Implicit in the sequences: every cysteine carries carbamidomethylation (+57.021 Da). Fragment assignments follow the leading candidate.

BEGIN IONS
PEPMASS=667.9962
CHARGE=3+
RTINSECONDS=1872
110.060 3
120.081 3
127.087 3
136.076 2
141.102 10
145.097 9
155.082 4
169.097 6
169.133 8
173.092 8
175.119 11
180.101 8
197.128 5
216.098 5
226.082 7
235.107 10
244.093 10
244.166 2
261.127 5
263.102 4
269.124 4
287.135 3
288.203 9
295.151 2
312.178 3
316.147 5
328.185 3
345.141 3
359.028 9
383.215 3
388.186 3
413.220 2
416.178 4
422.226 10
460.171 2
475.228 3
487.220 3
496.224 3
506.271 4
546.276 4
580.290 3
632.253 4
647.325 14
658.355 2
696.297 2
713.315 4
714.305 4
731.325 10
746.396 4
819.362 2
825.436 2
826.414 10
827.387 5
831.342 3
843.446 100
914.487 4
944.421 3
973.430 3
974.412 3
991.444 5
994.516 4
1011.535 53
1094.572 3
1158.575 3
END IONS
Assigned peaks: 175.119 [y1 +R], 312.178 [y2 +H], 383.215 [y3 +A], 546.276 [y4 +Y], 647.325 [y5 +T], 746.396 [y6 +V], 843.446 [y7 +P], 422.226 [y7^2], 914.487 [y8 +A], 1011.535 [y9 +P], 506.271 [y9^2], 1158.575 [y10 +M(ox)], 173.092 [b2 +AT], 287.135 [b3 +N], 416.178 [b4 +E], 632.253 [b6 +TD], 731.325 [b7 +V], 991.444 [b9 +LM(ox)], 295.151 [y2-NH3], 825.436 [y7-H2O], 826.414 [y7-NH3], 413.220 [y7-H2O^2], 994.516 [y9-NH3], 1094.572 [y10-CH4SO], 155.082 [b2-H2O], 269.124 [b3-H2O], 713.315 [b7-H2O], 827.387 [b8-NH3], 973.430 [b9-H2O], 974.412 [b9-NH3], 145.097 [a2], 388.186 [a4], 141.102 [internal-PA-CO], 169.097 [internal-PA], 169.133 [internal-PV-CO], 197.128 [internal-PV], 216.098 [internal-TN], 226.082 [internal-NE-H2O], 235.107 [internal-YA], 244.093 [internal-NE], 261.127 [internal-LM(ox)], 328.185 [internal-DVL], 345.141 [internal-TNE], 460.171 [internal-NETD], 136.076 [Imm-Y]
Call: ATNETDVLM(ox)PAPVTYAHR
Estimated confidence: 0.99
Modifications: oxidation on M9 | Monoisotopic mass: 2000.9626 Da | Intensity explained: 84% | Bonds covered: 15 of 17 | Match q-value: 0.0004

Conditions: Digestion protease: trypsin. These are HCD spectra acquired on Q Exactive.